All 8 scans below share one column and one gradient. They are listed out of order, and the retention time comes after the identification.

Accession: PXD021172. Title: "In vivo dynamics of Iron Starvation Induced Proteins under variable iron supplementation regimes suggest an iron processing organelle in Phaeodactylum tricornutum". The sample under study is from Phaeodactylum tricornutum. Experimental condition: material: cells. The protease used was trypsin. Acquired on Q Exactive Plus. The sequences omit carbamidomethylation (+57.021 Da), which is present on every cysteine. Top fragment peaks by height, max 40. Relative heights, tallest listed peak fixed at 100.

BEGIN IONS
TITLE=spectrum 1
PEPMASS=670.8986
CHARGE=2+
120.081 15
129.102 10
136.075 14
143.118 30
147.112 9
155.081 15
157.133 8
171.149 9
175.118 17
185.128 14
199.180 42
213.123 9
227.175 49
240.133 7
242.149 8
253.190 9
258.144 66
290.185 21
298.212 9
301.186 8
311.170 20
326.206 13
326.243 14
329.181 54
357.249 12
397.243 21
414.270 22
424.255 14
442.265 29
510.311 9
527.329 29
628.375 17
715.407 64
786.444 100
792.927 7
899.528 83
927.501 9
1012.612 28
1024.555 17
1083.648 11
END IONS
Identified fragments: 786.44 y8 | 899.53 y9 | 258.14 b3 | 715.41 y7 | 329.18 b4 | 227.18 int(LL) | 199.18 int(LL-CO) | 442.27 b5 | 527.33 y5 | 1012.61 y10 | 414.27 a5 | 311.17 b4-H2O | 175.12 y1 | 628.38 y6 | 185.13 int(LA) | 424.26 b5-H2O | 1083.65 y11 | 298.21 int(LAL) | 301.19 a4 | 242.15 int(GLA) | 157.13 int(LA-CO) | 240.13 b3-H2O
Top hit: SGLALLASTPALAR (confidence 99%)
Eluted at 57.6 min

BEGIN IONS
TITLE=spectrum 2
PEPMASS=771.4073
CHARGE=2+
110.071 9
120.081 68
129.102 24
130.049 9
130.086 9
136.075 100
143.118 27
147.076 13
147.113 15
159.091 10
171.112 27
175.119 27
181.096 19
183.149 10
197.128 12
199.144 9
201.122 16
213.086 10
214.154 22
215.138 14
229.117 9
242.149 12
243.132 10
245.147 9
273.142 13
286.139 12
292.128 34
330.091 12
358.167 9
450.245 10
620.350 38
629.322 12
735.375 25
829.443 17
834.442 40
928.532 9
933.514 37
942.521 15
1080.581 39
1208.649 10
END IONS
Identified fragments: 136.08 imm(Y) | 120.08 imm(F) | 834.44 y7 | 1080.58 y9 | 620.35 y5 | 933.51 y8 | 292.13 int(YQ) | 143.12 a2 | 171.11 b2 | 175.12 y1 | 735.38 y6 | 286.14 int(VDA) | 450.25 y3 | 1208.65 y10 | 199.14 int(VV)
Top hit: VAYQFVVDAVFQR (confidence 99%)
Eluted at 70.4 min

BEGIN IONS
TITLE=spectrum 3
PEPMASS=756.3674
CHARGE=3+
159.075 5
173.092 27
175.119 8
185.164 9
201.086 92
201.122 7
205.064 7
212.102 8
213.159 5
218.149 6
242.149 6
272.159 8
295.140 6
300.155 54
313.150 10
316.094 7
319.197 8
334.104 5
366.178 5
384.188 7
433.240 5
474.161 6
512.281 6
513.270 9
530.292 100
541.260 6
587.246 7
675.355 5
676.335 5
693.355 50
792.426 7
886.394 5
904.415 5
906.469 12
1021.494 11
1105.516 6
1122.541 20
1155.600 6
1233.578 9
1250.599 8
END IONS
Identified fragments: 530.29 y5 | 201.09 b2 | 300.16 b3 | 693.36 y6 | 173.09 a2 | 1122.54 y10 | 906.47 y8 | 1021.49 y9 | 313.15 int(PNT) | 185.16 int(VL-CO) | 513.27 y5-NH3 | 1233.58 y11-NH3 | 319.20 y3 | 1250.60 y11 | 212.10 int(PN) | 272.16 a3 | 316.09 int(EGM[+15.9949]-H2O) | 384.19 int(PNTA) | 792.43 y7 | 201.12 y2-NH3 | 205.06 int(GM[+15.9949]) | 242.15 int(IQ) | 512.28 y5-H2O | 295.14 int(PNT-H2O) | 1105.52 y10-NH3 | 218.15 y2 | 213.16 int(VL) | 334.10 int(EGM[+15.9949]) | 886.39 b9-H2O | 433.24 y4 | 676.34 y6-NH3 | 159.08 int(GT) | 904.42 b9
Top hit: AEVLGTEGM[+15.9949]IQTDNVYPNTAK (confidence 99%)
Eluted at 44.3 min

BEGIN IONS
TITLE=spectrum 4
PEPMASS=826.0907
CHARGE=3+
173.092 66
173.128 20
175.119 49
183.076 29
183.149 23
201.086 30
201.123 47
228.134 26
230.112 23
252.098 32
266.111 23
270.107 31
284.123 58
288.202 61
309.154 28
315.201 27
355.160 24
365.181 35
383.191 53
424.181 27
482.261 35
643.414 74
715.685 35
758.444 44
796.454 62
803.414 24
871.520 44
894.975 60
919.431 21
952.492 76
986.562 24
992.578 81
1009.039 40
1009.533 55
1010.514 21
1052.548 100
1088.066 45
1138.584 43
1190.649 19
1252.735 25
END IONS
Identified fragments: 1052.55 y18 2+ | 952.49 y16 2+ | 643.41 y5 | 173.09 a2 | 288.20 y2 | 894.98 y15 2+ | 284.12 b3-H2O | 1009.53 y17 2+ isotope | 175.12 y1 | 201.12 int(SI) | 1088.07 y19 2+ | 871.52 y7 | 758.44 y6 | 1138.58 y20 2+ | 1009.04 y17 2+ | 201.09 b2 | 183.08 b2-H2O | 986.56 y8 | 355.16 b4-H2O | 1010.51 b10-H2O | 173.13 int(SI-CO) | 1190.65 y10
Top hit: EATASIDAIREEGFDIDLIELR (confidence 99%)
Eluted at 73.6 min

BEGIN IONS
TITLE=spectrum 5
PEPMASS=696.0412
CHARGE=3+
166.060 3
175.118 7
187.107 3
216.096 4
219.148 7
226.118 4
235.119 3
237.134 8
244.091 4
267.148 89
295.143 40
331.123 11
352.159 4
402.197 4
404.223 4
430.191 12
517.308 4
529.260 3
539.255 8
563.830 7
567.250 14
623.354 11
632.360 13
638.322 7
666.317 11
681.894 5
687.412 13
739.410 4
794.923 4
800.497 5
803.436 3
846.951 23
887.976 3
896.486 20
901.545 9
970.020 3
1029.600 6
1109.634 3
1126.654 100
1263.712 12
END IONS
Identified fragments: 1126.65 y10 | 267.15 a2 | 295.14 b2 | 846.95 y15 2+ | 896.49 y16 2+ | 632.36 y11 2+ | 687.41 y6 | 430.19 int(VSQD) | 1263.71 y11 | 623.35 y11-H2O 2+ | 331.12 int(SQD) | 901.55 y8 | 237.13 int(VH) | 563.83 y10 2+ | 175.12 y1 | 1029.60 y9 | 800.50 y7 | 681.89 y12 2+ | 216.10 int(SQ) | 404.22 y3 | 794.92 y14-NH3 2+ | 226.12 int(PQ) | 244.09 int(QD) | 517.31 y4 | 352.16 int(DVH) | 739.41 y13 2+ | 235.12 int(HP) | 1109.63 y10-NH3 | 187.11 int(VS) | 529.26 b9 2+ | 803.44 y14 2+ | 970.02 y17 2+ | 887.98 y16-NH3 2+
Top hit: FFVSQDVHPQTIGLIQTR (confidence 99%)
Eluted at 53.1 min

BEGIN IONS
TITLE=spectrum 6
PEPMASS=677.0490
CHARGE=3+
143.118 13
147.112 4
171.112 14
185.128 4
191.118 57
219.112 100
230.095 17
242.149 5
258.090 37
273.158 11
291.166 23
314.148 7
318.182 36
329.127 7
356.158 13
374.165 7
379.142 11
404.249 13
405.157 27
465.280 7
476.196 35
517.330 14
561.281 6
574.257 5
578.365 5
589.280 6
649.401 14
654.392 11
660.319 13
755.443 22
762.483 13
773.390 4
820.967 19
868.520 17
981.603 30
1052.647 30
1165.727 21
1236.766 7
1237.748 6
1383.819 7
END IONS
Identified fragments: 219.11 b2 | 191.12 a2 | 258.09 int(PC) | 318.18 b3 | 476.20 int(APCF) | 981.60 y9 | 1052.65 y10 | 405.16 int(PCF) | 291.17 y3 | 755.44 y7 | 1165.73 y11 | 820.97 y15 2+ | 230.10 int(PC-CO) | 868.52 y8 | 171.11 int(AV) | 517.33 y5 | 660.32 int(PCFAIA) | 143.12 int(AV-CO) | 404.25 y4 | 273.16 y3-H2O | 654.39 y6 | 379.14 int(CFA) | 329.13 int(APC) | 1236.77 y12 | 1383.82 y13 | 465.28 int(LITH) | 589.28 int(PCFAI) | 242.15 int(AVA) | 147.11 y1 | 185.13 int(AI)
Top hit: FAVAPCFAIALITHLIGSK (confidence 99%)
Eluted at 94.1 min

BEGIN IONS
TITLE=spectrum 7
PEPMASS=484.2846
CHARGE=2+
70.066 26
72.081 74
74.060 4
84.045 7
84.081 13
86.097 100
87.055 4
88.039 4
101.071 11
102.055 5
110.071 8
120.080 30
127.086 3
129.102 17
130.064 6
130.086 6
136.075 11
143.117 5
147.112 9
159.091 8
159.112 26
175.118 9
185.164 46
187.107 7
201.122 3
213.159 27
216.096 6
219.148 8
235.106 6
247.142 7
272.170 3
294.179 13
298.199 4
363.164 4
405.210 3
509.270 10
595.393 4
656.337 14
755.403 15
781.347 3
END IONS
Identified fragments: 86.10 imm(L/I) | 72.08 imm(V) | 185.16 a2 | 120.08 imm(F) | 213.16 b2 | 129.10 y1-H2O | 755.40 y6 | 656.34 y5 | 294.18 y2 | 84.08 imm(K-NH3) | 101.07 imm(Q) | 509.27 y4 | 147.11 y1 | 219.15 int(VF-CO) | 84.05 imm(Q-NH3) | 247.14 int(VF) | 235.11 int(FS) | 130.09 y1-NH3 | 216.10 int(SQ) | 363.16 int(FSQ) | 405.21 y3-NH3
Top hit: VLVFSQFK (confidence 99%)
Eluted at 48.9 min

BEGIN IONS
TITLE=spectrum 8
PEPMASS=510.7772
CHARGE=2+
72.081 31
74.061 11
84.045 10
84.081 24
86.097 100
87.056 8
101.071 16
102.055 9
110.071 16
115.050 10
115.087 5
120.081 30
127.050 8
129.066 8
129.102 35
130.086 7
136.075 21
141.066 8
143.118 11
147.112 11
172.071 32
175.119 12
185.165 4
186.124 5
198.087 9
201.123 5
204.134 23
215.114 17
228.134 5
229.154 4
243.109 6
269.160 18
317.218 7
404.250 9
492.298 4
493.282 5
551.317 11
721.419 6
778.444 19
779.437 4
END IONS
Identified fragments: 86.10 imm(L/I) | 129.10 y1-H2O | 172.07 b3 | 120.08 imm(F) | 84.08 imm(K-NH3) | 204.13 y2 | 778.44 y8 | 215.11 a4 | 101.07 int(GA-CO) | 147.11 y1 | 551.32 y5 | 115.05 b2 | 404.25 y4 | 129.07 int(GA) | 87.06 a2 | 130.09 y1-NH3 | 317.22 y3 | 721.42 y7 | 243.11 b4 | 228.13 int(GGI) | 201.12 int(SI) | 186.12 y2-H2O
Top hit: GGGAGGIFSIGK (confidence 99%)
Eluted at 43.0 min